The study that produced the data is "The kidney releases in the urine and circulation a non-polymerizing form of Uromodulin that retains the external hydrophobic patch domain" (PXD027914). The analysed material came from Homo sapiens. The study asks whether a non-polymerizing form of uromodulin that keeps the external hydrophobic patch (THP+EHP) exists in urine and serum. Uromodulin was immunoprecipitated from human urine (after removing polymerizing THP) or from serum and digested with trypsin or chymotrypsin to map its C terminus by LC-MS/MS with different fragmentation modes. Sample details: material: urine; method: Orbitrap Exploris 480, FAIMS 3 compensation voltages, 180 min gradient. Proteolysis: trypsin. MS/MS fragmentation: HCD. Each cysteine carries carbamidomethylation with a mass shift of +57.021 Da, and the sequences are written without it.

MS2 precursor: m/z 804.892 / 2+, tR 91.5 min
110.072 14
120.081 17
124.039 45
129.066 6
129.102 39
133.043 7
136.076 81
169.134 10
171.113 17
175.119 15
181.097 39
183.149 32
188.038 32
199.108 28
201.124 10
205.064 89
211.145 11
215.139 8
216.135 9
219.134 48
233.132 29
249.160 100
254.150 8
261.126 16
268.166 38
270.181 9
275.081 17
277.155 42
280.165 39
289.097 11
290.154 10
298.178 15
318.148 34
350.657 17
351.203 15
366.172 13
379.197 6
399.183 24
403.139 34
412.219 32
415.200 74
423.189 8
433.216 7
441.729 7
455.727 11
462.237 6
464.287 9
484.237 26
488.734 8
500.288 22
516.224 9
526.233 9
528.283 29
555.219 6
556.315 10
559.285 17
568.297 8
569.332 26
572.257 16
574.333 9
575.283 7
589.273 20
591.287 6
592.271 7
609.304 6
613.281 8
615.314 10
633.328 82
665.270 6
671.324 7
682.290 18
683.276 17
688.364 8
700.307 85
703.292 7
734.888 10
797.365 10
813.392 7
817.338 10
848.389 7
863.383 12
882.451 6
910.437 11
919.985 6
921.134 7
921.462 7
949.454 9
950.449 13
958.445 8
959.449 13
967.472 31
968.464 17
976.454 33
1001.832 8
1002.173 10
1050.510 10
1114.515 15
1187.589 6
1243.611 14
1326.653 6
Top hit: IYPTVNCQPLGM(+15.99)IS (99%)
Molecular formula: C70H113N17O22S2
Calculated monoisotopic mass: 1607.7688 Da
Intensity explained: 46%
Protein match: Kininogen-1 (KNG1, P01042)
Position in protein: 364-377
Taxon: Homo sapiens
Peptide ends: one end was not made by the enzyme
Residues whose order the peaks leave open: I1-Y2, P3-V5, P9-L10, I13-S14
Labelled peaks: 249.160 [a2]; 700.307 [int PTVNCQ]; 633.328 [y6]; 136.076 [imm(Y)]; 415.200 [int PLGM(+15.99)]; 219.134 [y2]; 277.155 [b2]; 280.165 [int PTV-18]; 268.166 [int PLG]; 403.139 [int NCQ]; 318.148 [int LGM(+15.99)]; 976.454 [b8]; 412.219 [int PTVN]; 528.283 [int PLGM(+15.99)I]; 569.332 [y6-64]; 298.178 [int PTV]; 1243.611 [b11]; 366.172 [y3]; 201.124 [y2-18]; 556.315 [b5-18]; 615.314 [y6-18]; 574.333 [b5]; 958.445 [b8-18]; 688.364 [b6]; 423.189 [y4]; 133.043 [imm(C(cam))]; 848.389 [b7]; 1326.653 [b12-64]